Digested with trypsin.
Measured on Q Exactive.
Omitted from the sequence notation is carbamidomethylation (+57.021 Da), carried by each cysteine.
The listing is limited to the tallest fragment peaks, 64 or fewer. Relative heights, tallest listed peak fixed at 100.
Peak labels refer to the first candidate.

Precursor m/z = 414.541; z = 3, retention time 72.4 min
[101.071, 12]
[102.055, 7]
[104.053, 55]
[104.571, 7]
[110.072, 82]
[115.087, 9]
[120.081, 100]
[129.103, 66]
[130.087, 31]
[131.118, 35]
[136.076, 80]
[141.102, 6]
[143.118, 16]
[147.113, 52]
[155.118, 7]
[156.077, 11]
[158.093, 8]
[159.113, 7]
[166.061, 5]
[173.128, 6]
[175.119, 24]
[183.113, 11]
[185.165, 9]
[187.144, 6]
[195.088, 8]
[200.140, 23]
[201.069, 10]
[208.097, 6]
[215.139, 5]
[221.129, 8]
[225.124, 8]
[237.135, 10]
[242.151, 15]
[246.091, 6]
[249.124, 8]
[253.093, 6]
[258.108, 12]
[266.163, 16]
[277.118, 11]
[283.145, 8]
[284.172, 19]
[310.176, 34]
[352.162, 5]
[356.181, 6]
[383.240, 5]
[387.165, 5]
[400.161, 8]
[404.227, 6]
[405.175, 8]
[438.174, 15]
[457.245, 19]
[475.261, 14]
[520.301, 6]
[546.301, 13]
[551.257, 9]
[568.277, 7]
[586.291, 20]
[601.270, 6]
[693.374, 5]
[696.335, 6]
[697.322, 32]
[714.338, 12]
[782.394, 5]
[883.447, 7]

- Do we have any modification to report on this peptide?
  Modifications to report: none.

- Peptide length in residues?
  It has 10 residues.

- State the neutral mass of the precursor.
  First m/z − 1.00728, then × 3: 1240.601 Da.

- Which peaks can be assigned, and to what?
  147.11 [y1 +K], 284.17 [y2 +H], 383.24 [y3 +V], 520.30 [y4 +H], 782.39 [y6 +FD], 883.45 [y7 +T], 246.09 [b2 +MN], 129.10 [y1-H2O], 130.09 [y1-NH3], 266.16 [y2-H2O], 352.16 [int DHV], 400.16 [int FDH], 104.05 [immonium M], 110.07 [immonium H], 120.08 [immonium F]

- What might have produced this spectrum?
  MNLTFDHVHK
Match confidence: 99%